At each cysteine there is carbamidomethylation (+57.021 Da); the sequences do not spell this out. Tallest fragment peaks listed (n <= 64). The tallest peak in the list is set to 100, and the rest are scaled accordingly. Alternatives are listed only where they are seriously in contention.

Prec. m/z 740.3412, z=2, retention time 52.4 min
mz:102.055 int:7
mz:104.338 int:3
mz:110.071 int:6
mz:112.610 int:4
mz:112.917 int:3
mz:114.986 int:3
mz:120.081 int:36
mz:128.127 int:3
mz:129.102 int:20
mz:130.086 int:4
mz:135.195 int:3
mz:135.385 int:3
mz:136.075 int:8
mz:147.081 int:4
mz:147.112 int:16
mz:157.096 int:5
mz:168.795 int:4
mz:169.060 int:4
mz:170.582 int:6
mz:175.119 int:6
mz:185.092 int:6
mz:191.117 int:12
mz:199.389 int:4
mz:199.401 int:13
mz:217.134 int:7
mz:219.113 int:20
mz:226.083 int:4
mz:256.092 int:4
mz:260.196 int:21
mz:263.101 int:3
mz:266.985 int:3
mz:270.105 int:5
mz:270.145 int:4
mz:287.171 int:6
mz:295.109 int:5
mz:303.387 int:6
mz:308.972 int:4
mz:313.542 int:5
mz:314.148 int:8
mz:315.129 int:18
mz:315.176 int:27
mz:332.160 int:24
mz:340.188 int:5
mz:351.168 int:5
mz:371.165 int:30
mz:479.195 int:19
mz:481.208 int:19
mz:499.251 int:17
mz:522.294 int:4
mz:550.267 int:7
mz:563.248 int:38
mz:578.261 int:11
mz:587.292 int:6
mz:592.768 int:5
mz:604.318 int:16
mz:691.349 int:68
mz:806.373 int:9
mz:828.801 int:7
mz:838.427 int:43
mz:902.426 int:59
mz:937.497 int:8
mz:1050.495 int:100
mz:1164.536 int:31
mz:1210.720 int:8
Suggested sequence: SPFM(+15.99)VPIEPDM(+15.99)GK
Probability: 90%
Alternatives: none
Calculated mass: 1478.6785 Da; Mass error: -7.2 ppm; Precursor neutral mass: 1478.668 Da; Residues whose order the peaks leave open: S1-P2, P6-E8, P9-D10, M11-G12
Marked peaks: 102.055 is imm. E | 120.081 is imm. F | 129.102 is y1-H2O | 130.086 is y1-NH3 | 147.112 is y1 | 157.096 is a2 | 185.092 is b2 | 287.171 is y3-CH4SO | 314.148 is b3-H2O | 332.160 is b3 | 340.188 is PIE internal | 351.168 is y3 | 479.195 is b4 | 499.251 is y5-CH4SO | 550.267 is a5 | 563.248 is y5 | 578.261 is b5 | 838.427 is y8-CH4SO | 902.426 is y8 | 937.497 is y9-CH4SO

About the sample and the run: The sample analysed here came from Schistosoma mansoni. Sample conditions: material: esophageal fragment of adult worm; time: adult, 45 days after mouse infection. Digestion protease: trypsin. MS used: Q Exactive HF.